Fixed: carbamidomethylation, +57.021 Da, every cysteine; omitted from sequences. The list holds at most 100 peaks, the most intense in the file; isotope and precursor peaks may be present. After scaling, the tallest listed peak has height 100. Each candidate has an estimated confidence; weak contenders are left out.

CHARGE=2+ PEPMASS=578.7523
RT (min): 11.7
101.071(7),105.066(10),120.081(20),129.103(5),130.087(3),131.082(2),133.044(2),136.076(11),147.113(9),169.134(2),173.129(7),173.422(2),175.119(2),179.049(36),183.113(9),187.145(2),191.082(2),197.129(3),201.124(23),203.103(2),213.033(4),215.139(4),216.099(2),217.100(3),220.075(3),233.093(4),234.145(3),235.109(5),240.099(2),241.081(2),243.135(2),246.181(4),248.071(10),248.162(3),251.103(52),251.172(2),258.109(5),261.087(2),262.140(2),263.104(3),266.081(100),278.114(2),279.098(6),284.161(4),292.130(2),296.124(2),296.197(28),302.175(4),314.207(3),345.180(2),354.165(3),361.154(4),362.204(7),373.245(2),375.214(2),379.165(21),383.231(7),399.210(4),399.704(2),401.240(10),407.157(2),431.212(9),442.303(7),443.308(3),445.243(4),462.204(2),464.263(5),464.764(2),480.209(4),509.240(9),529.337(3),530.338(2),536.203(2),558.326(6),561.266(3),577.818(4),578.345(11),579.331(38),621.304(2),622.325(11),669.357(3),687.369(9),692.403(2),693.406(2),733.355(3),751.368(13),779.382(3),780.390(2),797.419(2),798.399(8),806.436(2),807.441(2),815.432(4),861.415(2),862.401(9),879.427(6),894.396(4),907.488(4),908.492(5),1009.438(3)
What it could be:
- FDDGTNCISK	0.90
PTMs: only the fixed ones | Chemical formula: C47H73N13O19S | Error: +2.9 ppm | Backbone bonds with an ion: 6 of 9 | Observed mass: 1155.490 Da
Assigned peaks:
immonium F	120.08
y1-H2O	129.10
y1-NH3	130.09
immonium C(cam)	133.04
y1	147.11
y2	234.15
a2	235.11
b2	263.10
b5	536.20
y5	621.30
y7	779.38
y7 13C	780.39
y8	894.40
y9	1009.44

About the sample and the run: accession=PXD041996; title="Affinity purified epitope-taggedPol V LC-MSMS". Sample organism: Arabidopsis thaliana. Sample details: strain: T87 cell line; material: cultured cells; genotype: stably expressing 3xFLAG-10xHis-NRPE1 and GFP; extract: anti-FLAG affinity purified Pol V complex; medium: JPL3 medium. The enzyme used for digestion was trypsin. Instrument and fragmentation method: Q Exactive, HCD.